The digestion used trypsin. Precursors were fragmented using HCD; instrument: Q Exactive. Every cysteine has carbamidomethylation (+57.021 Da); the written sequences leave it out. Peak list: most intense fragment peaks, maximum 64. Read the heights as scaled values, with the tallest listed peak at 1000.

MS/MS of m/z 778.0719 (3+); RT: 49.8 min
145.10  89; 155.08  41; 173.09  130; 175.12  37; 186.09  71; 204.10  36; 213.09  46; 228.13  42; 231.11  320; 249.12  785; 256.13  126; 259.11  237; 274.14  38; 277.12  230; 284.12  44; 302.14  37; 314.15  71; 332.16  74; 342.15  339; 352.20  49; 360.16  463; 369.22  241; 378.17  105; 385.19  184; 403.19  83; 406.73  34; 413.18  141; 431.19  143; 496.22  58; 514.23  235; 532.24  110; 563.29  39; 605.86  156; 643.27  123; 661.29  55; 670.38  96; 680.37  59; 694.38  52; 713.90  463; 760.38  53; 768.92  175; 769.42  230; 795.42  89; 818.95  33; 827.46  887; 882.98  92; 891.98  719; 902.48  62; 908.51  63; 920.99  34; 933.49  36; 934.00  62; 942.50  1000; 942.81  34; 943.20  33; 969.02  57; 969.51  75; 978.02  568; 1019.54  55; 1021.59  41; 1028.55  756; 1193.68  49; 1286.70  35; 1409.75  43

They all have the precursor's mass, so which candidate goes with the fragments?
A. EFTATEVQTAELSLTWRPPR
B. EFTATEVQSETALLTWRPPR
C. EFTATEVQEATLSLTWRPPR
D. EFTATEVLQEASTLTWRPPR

Option B, EFTATEVQSETALLTWRPPR. Matches among the b and y ions: 11 for A, 13 for B, 11 for C and 10 for D.

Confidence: 0.99
Fragment assignments:
| m/z | ion |
|---|---|
| 145.10 | internal TA-CO |
| 155.08 | internal TA-H2O |
| 173.09 | internal TA |
| 175.12 | y1 |
| 228.13 | internal VQ |
| 249.12 | a2 |
| 256.13 | internal TAT-H2O |
| 259.11 | b2-H2O |
| 274.14 | internal TAT |
| 277.12 | b2 |
| 284.12 | internal ATE-H2O |
| 302.14 | internal ATE |
| 352.20 | y3-NH3 |
| 360.16 | b3-H2O |
| 369.22 | y3 |
| 378.17 | b3 |
| 406.73 | y6²⁺ |
| 431.19 | b4-H2O |
| 532.24 | b5-H2O |
| 605.86 | y10²⁺ |
| 661.29 | b6-H2O |
| 670.38 | y11²⁺ |
| 694.38 | y5-NH3 |
| 713.90 | y12²⁺ |
| 768.92 | y13-H2O²⁺ |
| 769.42 | y13-NH3²⁺ |
| 795.42 | y6-NH3 |
| 818.95 | y14-NH3²⁺ |
| 827.46 | y14²⁺ |
| 882.98 | y15-H2O²⁺ |
| 891.98 | y15²⁺ |
| 908.51 | y7-NH3 |
| 933.49 | y16-H2O²⁺ |
| 934.00 | y16-NH3²⁺ |
| 942.50 | y16²⁺ |
| 969.02 | y17-H2O²⁺ |
| 969.51 | y17-NH3²⁺ |
| 978.02 | y17²⁺ |
| 1019.54 | y18-H2O²⁺ |
| 1021.59 | y8-NH3 |
| 1028.55 | y18²⁺ |
| 1193.68 | y10-NH3 |
| 1409.75 | y12-NH3 |